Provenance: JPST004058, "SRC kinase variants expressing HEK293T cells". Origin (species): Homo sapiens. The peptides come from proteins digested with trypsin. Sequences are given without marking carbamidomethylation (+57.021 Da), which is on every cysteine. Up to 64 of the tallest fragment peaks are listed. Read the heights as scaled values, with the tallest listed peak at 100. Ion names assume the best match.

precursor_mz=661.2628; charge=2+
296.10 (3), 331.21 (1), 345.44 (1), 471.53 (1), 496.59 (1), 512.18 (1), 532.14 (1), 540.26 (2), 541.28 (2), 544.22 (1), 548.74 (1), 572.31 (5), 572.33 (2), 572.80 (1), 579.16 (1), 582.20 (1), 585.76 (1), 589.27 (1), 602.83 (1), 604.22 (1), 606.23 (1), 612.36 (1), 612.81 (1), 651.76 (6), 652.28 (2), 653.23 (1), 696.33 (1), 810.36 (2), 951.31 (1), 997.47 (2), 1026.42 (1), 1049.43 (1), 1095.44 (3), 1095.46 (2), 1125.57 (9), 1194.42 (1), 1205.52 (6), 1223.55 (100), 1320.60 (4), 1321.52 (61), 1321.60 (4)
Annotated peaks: 296.10 [b2] | 512.18 [b4] | 572.31 [y5] | 810.36 [y7] | 1026.42 [y9] | 1049.43 [b10-H3PO4] | 1095.44 [y10-H3PO4] | 1321.52 [parent]
Rank 1: KS(ph)SEAS(ph)PTAQR (more likely than not, 80%); KS(ph)SEASPT(ph)AQR (less likely, 5%)
Positional isomers that this scan does not fully resolve.
Protein: BRCA1-associated protein (BRAP, Q7Z569) | Location: 92-102 | Organism: Homo sapiens